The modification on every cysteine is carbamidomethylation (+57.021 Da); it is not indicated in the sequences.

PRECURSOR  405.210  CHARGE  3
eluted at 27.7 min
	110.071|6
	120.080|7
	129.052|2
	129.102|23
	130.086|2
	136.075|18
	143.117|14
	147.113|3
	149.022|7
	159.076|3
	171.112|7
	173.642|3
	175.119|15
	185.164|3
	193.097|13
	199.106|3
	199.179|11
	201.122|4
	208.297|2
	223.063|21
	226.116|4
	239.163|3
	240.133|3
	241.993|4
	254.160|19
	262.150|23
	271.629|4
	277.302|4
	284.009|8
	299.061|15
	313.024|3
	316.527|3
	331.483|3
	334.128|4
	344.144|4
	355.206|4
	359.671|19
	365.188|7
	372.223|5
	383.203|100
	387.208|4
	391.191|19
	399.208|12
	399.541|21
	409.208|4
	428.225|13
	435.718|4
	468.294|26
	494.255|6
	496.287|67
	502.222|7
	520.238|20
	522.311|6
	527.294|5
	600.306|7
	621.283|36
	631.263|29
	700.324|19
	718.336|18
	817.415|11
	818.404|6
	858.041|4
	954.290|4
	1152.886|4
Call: RPEIPTEQ(deam)SR 99%
Modified residues: deamidation on Q8
Chemical formula: C50H84N16O19
Calculated mass: 1212.6099 Da
Bonds covered: 8 of 9
Organism: Homo sapiens
Precursor neutral mass: 1212.608 Da
Annotated peaks:
383.203	b3
496.287	b4
621.283	y5
468.294	a4
262.150	y2
520.238	y4
359.671	y6 2+
254.160	b2
700.324	y6-H2O
391.191	y3
718.336	y6
175.119	y1
399.208	parent-H2O 3+
365.188	b3-H2O
502.222	y4-H2O
171.112	int. PT-CO
355.206	a3
199.106	int. PT
240.133	b4-NH3 2+

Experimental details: Organism: Homo sapiens. The peptides result from digestion with trypsin. The technique used to fragment the peptides was HCD.